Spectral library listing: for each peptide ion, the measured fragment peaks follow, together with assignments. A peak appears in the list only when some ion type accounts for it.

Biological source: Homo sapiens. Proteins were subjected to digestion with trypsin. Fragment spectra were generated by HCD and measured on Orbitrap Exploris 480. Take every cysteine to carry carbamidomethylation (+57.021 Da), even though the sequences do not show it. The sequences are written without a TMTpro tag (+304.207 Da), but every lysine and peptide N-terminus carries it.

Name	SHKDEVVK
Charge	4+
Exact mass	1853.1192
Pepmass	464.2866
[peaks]
[110.071, 46] = imm. H|[245.077, 4] = internal DE|[256.151, 4] = b2-H2O++|[265.156, 19] = b2++
[305.214, 31] = cleaved tag|[321.207, 9] = b3+++|[359.549, 100] = b4+++|[364.251, 4] = a1+
[392.246, 28] = b1+|[402.563, 29] = b5+++|[451.320, 58] = y1+|[481.307, 7] = b3++
[529.305, 7] = b2+|[538.820, 14] = b4++|[548.336, 7] = internal KD|[550.388, 38] = y2+
[603.341, 18] = b5++|[649.456, 7] = y3+
Certainty: 0.99

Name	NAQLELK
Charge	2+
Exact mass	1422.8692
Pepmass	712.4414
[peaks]
[305.214, 67] = cleaved tag|[419.257, 65] = b1+|[451.320, 97] = y1+|[462.299, 19] = a2+
[490.294, 45] = b2+|[564.404, 58] = y2+|[590.358, 19] = a3+|[618.353, 94] = b3+
[693.447, 35] = y3+|[703.442, 12] = precursor-H2O++|[731.437, 48] = b4+|[806.531, 33] = y4+
[832.484, 14] = a5+|[860.479, 100] = b5+|[973.563, 33] = b6+|[1005.628, 16] = y6+
Certainty: 0.99

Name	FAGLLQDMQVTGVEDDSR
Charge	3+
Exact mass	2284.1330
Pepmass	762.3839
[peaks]
[120.081, 15] = imm. F|[158.092, 5] = y1-NH3+|[175.119, 14] = y1+|[183.113, 5] = internal VT-H2O
[201.123, 4] = internal VT|[242.150, 8] = internal LQ|[244.093, 22] = internal QD|[260.106, 5] = internal MQ
[262.151, 55] = y2+|[305.214, 9] = cleaved tag|[357.177, 13] = internal LQD|[377.178, 13] = y3+
[424.288, 5] = a1+|[452.283, 15] = b1+|[492.205, 8] = y4+|[523.320, 11] = b2+
[580.341, 52] = b3+|[621.248, 9] = y5+|[665.431, 18] = a4+|[693.426, 100] = b4+
[720.317, 4] = y6+|[777.338, 23] = y7+|[806.510, 34] = b5+|[878.385, 39] = y8+
[934.569, 6] = b6+|[977.454, 18] = y9+|[1049.595, 17] = b7+|[1088.487, 6] = y10-NH3+
[1105.513, 7] = y10+
Certainty: 0.99